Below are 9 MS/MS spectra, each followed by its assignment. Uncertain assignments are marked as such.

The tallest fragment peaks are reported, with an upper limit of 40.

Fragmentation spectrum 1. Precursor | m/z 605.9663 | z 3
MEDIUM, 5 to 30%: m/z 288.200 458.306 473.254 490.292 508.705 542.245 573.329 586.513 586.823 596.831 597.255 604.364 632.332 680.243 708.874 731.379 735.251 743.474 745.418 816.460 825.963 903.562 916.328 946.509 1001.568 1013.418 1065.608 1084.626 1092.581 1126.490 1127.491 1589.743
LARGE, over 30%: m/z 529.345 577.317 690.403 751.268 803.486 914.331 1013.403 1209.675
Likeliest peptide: C(+57.02)EFQDAYVLLSEK(+86.04)K
How sure: 85%
Also possible: nothing close
Calculated mass: 1814.8761 Da
Mass error: +0.6 ppm
Protein: 60 kDa heat shock protein, mitochondrial (Hspd1, P63038)
Organism: Mus musculus
Order taken from the database: C1-D5, E12-K14
Fragment matches: 490.292 (y3), 577.317 (y4), 690.403 (y5), 803.486 (y6), 1065.608 (y8), 680.243 (b5), 751.268 (b6), 914.331 (b7), 1013.403 (b8), 1126.490 (b9), 473.254 (y3-17), 1127.491 (b9 13C)

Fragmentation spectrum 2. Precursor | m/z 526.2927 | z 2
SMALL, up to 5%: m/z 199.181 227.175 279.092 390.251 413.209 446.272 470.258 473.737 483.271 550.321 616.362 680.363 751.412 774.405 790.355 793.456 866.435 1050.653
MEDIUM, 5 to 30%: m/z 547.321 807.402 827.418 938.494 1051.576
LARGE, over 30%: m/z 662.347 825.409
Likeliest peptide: LIYDTK(+86.04)GR
How sure: 90%
Also possible: nothing close
Calculated mass: 1050.5710 Da
Mass error: -0.1 ppm
Protein: Small ribosomal subunit protein eS4 (Rps4x, P62702)
Organism: Mus musculus
Order taken from the database: K6-R8
Fragment matches: 446.272 (y3), 547.321 (y4), 662.347 (y5), 825.409 (y6), 413.209 (y6^2+), 938.494 (y7), 227.175 (b2), 807.402 (y6-18), 199.181 (a2), 1051.576 (precursor)

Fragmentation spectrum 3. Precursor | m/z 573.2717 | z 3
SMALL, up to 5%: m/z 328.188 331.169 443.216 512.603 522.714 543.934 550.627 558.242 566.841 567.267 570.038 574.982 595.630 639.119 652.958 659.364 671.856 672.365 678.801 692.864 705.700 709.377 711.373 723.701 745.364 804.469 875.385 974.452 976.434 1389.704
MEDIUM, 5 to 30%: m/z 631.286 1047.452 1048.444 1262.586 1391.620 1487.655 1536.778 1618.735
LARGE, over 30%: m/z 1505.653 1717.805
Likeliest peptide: VLDEK(+86.04)GMDLGMMHR
How sure: 80%
Also possible: nothing close
Fragment matches: 443.216 (y3), 631.286 (y5), 1047.452 (y9), 1505.653 (y12), 1618.735 (y13), 328.188 (b3), 974.452 (b8), 1487.655 (y12-18), 567.267 (precursor-18^3+), 1717.805 (precursor)

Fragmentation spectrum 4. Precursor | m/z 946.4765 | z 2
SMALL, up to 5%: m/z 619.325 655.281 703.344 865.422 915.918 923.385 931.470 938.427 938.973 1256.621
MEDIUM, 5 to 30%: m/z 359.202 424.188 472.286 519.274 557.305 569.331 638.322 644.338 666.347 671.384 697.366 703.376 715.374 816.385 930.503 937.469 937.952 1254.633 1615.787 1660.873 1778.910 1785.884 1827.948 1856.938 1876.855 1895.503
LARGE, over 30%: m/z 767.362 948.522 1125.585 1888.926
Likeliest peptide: YLM(+15.99)K(+86.04)EPVLNDDLPSR
How sure: 90%
Also possible: nothing close
Calculated mass: 1890.9397 Da
Mass error: -0.7 ppm
Protein: Dimethylaniline monooxygenase [N-oxide-forming] 2 (Fmo2, Q8K2I3)
Organism: Mus musculus
Order taken from the database: Y1-L2, P6-L8, N9-D11, P13-R15
Fragment matches: 359.202 (y3), 472.286 (y4), 816.385 (y7), 1125.585 (y10), 1254.633 (y11), 1615.787 (y13), 424.188 (b3), 638.322 (b4), 767.362 (b5), 937.469 (precursor-18^2+), 937.952 (precursor-17^2+)

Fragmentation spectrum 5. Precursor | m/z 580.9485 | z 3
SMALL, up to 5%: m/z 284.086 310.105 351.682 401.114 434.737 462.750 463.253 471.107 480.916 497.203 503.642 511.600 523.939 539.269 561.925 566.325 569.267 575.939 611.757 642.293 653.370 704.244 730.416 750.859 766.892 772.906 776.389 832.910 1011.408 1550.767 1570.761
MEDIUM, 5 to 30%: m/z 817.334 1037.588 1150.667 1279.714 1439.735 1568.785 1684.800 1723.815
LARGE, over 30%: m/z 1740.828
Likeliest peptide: GDEC(+57.02)ELLGHNK(+86.04)NIR
How sure: 85%
Also possible: nothing close
Calculated mass: 1739.8261 Da
Mass error: -1.4 ppm
Protein: Elongation factor Tu, mitochondrial (Tufm, Q8BFR5)
Organism: Mus musculus
Order taken from the database: G1-D2, G8-H9, N10-R14
Fragment matches: 730.416 (y5), 462.750 (y7^2+), 1037.588 (y8), 1150.667 (y9), 1279.714 (y10), 1439.735 (y11), 1568.785 (y12), 704.244 (b6), 817.334 (b7), 1011.408 (b9), 1550.767 (y12-18), 776.389 (y12-17^2+), 284.086 (b3-18), 497.203 (b9-18^2+), 1740.828 (precursor)

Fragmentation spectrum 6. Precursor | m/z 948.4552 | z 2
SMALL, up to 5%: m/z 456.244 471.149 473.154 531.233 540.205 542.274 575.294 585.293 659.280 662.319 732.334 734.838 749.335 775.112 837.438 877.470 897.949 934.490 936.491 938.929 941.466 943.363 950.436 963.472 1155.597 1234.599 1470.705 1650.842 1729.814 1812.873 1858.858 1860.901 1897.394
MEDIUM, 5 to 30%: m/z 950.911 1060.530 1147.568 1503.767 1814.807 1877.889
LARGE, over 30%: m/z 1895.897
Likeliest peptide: QADLSFSSPVEMKNEK(+86.04)
How sure: 25%
Also possible: QADLSFSSPVEMK(+86.04)NEK (15%)
The site of the modification is ambiguous.
Fragment matches for the leading candidate: 963.472 (y7), 1060.530 (y8), 1147.568 (y9), 1234.599 (y10), 662.319 (b6), 749.335 (b7), 732.334 (b7-17), 1895.897 (precursor)

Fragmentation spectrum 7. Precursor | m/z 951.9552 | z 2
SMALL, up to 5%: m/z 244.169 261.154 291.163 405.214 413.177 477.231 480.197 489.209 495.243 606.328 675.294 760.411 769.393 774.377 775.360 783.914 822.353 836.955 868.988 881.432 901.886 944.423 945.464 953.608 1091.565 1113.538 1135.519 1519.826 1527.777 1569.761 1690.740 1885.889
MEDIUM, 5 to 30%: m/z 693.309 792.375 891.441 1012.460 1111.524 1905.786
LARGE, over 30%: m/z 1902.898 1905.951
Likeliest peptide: TDFDK(+86.04)VVDEYSLNSGK
How sure: 40%
Also possible: nothing close
Fragment matches: 291.163 (y3), 405.214 (y4), 1012.460 (y9), 1111.524 (y10), 693.309 (b5), 792.375 (b6), 891.441 (b7), 1135.519 (b9), 675.294 (b5-18), 774.377 (b6-18), 775.360 (b6-17), 1902.898 (precursor), 477.231 (internal-FDK(+86.04))

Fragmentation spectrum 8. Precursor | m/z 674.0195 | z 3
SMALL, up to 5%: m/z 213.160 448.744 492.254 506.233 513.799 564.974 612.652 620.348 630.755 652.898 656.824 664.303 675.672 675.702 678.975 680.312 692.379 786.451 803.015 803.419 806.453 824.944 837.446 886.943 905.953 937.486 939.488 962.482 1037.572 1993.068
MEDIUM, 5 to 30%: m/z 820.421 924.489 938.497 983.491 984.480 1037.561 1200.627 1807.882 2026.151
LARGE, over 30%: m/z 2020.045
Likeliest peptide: VLC(+57.02)FHGPLLYEAK(+86.04)C(+57.02)VK
How sure: 35%
Also possible: nothing close
Fragment matches: 620.348 (y4), 820.421 (y6), 983.491 (y7), 492.254 (y7^2+), 1807.882 (y14), 213.160 (b2), 924.489 (b8), 1037.561 (b9), 1200.627 (b10), 937.486 (b15^2+), 2020.045 (precursor)

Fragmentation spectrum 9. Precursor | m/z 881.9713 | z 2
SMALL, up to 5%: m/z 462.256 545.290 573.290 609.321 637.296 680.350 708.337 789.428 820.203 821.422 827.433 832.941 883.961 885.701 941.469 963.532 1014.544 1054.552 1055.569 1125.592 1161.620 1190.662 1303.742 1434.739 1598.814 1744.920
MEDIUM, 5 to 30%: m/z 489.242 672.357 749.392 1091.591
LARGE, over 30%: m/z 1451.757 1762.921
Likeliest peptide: VSGSELVQK(+86.04)FIGEGAR
How sure: 40%
Also possible: nothing close
Fragment matches: 489.242 (y5), 749.392 (y7), 963.532 (y8), 1091.591 (y9), 1190.662 (y10), 1303.742 (y11), 573.290 (b6), 672.357 (b7), 1014.544 (b9), 1161.620 (b10)

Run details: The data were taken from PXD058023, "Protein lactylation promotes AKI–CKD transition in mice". Species of origin: Mus musculus. Peptides were generated by digestion with trypsin. Note that the instrument was timsTOF Pro. Processing: isotope clusters collapsed and converted to charge 1; other peaks left as measured.